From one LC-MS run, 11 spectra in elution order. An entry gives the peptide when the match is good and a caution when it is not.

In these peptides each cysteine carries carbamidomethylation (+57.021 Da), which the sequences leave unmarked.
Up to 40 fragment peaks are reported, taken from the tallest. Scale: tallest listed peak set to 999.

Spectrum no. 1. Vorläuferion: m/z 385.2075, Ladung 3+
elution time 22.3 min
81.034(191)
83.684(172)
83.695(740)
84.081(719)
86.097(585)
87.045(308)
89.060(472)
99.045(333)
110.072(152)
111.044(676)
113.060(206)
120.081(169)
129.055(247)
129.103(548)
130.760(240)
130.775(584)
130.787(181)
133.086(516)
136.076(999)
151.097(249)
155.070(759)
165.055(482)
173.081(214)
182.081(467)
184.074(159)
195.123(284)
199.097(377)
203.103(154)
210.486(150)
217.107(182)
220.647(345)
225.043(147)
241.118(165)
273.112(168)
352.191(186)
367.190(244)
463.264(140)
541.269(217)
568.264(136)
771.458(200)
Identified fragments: 136.076 Imm-Y; 84.081 Imm-K-NH3; 86.097 Imm-L/I; 129.103 b2²⁺; 182.081 y1; 568.264 y4
Candidates: {"KKDITKEEY": 0.80, "other": 0.20}

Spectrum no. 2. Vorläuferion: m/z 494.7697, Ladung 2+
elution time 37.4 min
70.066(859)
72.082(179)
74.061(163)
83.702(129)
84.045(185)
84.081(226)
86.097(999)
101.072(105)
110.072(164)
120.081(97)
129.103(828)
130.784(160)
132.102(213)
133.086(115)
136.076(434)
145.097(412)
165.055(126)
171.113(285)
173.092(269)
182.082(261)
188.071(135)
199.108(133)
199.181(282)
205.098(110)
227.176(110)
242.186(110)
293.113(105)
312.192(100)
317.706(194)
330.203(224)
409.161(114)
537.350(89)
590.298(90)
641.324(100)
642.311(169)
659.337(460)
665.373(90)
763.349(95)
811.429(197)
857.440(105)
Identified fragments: 86.097 Imm-L/I; 70.066 Imm-P; 659.337 b6; 84.081 Imm-K-NH3; 330.203 y3; 132.102 y1; 642.311 b6-NH3; 74.061 Imm-T; 242.186 b2; 857.440 b8; 312.192 y3-H2O; 641.324 b6-H2O
Candidates: {"IKTDSNPTL": 0.70, "other": 0.30}

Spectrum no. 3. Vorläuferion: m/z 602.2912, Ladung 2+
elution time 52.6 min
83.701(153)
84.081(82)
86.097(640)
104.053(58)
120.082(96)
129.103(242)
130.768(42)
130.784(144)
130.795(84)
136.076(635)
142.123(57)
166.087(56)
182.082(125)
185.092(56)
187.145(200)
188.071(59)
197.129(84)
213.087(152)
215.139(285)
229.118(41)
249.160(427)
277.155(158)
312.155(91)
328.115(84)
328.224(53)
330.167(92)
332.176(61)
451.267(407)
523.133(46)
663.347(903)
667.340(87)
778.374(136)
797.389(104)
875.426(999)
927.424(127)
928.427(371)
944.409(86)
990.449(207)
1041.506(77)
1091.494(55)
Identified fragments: none made
Candidates: none found

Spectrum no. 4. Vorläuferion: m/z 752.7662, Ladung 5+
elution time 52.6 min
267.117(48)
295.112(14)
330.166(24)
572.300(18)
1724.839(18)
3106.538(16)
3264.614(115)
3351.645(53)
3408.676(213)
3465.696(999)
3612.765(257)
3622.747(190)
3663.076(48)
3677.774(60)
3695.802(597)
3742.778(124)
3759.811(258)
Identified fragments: none made
Candidates: none found

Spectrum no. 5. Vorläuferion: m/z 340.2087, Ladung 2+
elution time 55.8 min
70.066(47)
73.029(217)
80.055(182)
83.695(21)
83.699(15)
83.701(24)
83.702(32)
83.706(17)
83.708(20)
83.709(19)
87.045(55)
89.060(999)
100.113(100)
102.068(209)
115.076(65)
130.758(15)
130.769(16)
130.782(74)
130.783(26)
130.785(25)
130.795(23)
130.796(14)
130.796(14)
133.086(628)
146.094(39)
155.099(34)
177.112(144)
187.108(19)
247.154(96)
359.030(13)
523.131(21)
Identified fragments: none made
Candidates: none found

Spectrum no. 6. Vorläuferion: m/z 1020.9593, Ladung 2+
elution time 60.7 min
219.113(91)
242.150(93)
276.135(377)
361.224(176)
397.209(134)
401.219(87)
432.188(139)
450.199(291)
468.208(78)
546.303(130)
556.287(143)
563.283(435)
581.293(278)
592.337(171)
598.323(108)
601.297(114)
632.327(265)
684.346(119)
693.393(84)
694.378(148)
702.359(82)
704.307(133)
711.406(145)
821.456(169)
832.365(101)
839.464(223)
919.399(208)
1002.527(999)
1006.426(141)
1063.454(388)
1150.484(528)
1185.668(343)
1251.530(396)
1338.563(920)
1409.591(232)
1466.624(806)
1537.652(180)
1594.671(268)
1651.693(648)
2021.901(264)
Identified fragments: none made
Candidates: unknown

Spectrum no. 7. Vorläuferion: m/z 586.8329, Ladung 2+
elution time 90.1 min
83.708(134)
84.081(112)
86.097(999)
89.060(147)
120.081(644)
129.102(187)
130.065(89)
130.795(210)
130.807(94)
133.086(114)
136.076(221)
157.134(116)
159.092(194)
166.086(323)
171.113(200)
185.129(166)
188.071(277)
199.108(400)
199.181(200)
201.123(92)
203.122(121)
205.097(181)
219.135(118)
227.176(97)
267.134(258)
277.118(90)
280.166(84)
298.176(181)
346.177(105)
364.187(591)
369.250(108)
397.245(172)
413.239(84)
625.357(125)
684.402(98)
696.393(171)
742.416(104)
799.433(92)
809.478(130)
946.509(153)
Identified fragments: 86.097 Imm-L/I; 120.081 Imm-F; 364.187 y3; 199.108 PT internal; 166.086 y1; 267.134 y2; 171.113 PT-CO internal; 298.176 PSL internal; 397.245 PSLV internal; 185.129 b2; 809.478 b8; 157.134 a2; 346.177 y3-H2O; 742.416 y7-H2O; 201.123 SL internal; 280.166 PSL-H2O internal; 413.239 b4
Candidates: {"LALDPSLVPTF": 0.95}
Bond coverage: 5 of 10
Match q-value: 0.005
Species: Homo sapiens

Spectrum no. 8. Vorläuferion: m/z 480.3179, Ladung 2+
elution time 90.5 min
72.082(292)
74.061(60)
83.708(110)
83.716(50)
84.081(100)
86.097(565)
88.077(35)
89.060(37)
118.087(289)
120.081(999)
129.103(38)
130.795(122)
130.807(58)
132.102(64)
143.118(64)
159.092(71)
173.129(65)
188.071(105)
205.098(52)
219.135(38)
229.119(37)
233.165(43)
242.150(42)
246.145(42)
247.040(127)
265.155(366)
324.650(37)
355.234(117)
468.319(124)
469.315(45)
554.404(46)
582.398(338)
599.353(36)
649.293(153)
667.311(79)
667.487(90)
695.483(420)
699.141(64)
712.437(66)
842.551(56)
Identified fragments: 120.081 Imm-F; 86.097 Imm-L/I; 695.483 b7; 265.155 y2; 582.398 b6; 72.082 Imm-V; 118.087 y1; 355.234 LGAL internal; 84.081 Imm-K-NH3; 667.487 a7; 842.551 b8; 554.404 a6; 469.315 b5; 242.150 LGA internal
Candidates: {"KVLGALLFV": 0.85, "other": 0.15}
Bond coverage: 4 of 8
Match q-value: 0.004
Species: Homo sapiens

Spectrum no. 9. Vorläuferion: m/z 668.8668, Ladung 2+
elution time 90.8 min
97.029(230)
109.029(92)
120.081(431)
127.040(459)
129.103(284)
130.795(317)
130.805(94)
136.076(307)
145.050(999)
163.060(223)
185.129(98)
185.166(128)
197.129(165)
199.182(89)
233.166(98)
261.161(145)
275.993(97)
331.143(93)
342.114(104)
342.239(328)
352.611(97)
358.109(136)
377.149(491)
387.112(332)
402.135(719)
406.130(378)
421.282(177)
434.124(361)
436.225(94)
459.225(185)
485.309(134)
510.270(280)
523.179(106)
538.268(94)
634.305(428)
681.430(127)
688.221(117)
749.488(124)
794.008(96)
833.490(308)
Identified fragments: none made
Candidates: not identified

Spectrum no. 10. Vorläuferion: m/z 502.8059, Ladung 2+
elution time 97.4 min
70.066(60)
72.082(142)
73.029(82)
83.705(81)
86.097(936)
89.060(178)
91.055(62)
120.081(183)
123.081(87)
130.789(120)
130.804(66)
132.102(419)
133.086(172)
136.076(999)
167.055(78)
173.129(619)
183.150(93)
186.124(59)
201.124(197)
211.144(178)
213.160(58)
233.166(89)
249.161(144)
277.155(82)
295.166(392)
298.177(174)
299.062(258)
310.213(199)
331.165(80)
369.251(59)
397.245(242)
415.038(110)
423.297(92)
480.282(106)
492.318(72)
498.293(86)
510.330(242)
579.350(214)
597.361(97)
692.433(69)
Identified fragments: 136.076 Imm-Y; 86.097 Imm-L/I; 173.129 a2; 132.102 y1; 295.166 y2; 397.245 SPIV internal; 579.350 b6-H2O; 310.213 PIV internal; 201.124 b2; 211.144 PI internal; 298.177 ISP internal; 72.082 Imm-V; 480.282 b5-H2O; 597.361 b6; 183.150 PI-CO internal; 423.297 PIVL internal; 498.293 b5; 277.155 y2-H2O; 692.433 b7-H2O; 70.066 Imm-P; 213.160 IV internal
Candidates: {"SISPIVLYL": 0.95}
Bond coverage: 5 of 8
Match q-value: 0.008
Species: Homo sapiens

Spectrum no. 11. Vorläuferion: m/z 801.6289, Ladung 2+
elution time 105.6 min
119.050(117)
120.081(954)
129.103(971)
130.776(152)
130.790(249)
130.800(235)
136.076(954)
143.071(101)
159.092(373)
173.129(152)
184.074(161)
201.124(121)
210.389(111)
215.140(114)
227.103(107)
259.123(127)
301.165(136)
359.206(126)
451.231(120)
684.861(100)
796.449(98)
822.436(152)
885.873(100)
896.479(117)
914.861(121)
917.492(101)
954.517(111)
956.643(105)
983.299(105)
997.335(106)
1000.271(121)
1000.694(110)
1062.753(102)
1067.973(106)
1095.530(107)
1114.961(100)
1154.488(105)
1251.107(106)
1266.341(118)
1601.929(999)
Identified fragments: none made
Candidates: no confident match

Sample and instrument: Derived from Homo sapiens. No protease was added before measurement. MS/MS acquired on Q Exactive HF.